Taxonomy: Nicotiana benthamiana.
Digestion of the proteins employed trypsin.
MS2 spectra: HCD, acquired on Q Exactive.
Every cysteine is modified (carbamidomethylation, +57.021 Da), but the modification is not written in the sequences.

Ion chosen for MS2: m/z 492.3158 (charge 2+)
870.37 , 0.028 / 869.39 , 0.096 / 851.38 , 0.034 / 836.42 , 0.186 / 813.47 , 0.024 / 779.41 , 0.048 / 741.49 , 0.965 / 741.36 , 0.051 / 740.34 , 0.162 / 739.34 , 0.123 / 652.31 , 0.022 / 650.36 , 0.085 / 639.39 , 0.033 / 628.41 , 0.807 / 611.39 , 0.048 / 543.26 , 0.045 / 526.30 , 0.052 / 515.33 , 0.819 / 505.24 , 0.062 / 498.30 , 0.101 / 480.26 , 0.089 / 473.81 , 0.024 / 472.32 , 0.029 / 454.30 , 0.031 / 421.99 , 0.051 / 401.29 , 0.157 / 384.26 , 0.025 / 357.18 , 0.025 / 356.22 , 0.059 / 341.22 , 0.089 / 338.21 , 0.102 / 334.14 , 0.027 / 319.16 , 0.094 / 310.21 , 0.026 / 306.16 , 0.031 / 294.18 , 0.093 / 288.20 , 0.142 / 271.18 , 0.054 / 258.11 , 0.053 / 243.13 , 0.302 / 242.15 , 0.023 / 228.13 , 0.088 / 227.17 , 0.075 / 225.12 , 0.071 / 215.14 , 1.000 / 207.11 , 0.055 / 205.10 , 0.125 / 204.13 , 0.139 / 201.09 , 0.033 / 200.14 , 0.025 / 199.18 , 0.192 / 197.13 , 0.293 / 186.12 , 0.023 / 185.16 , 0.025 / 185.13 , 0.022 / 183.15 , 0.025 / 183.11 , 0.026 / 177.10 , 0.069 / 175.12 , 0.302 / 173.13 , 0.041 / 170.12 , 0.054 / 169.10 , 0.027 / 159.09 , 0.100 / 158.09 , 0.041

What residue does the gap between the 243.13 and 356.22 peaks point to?
The residue matching the gap of 113.09 is leucine or isoleucine (L/I), residue mass 113.08.

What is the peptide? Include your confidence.
#1 EILLNLLR, probability 0.99

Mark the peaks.
ion	m/z
y1-NH3	158.09
y1	175.12
IL-CO internal	199.18
LN-CO internal	200.14
a2	215.14
b2-H2O	225.12
IL internal	227.17
LN internal	228.13
b2	243.13
y2-NH3	271.18
y2	288.20
b3-H2O	338.21
LLN internal	341.22
b3	356.22
y3-NH3	384.26
y3	401.29
ILLN internal	454.30
y4-NH3	498.30
y4	515.33
y5-NH3	611.39
y5	628.41
y6	741.49
Likely also present: FGEAVWFK (2+), giving b2 205.10, y2 294.18, y3 480.26, y5 650.36, y6 779.41, y7 836.42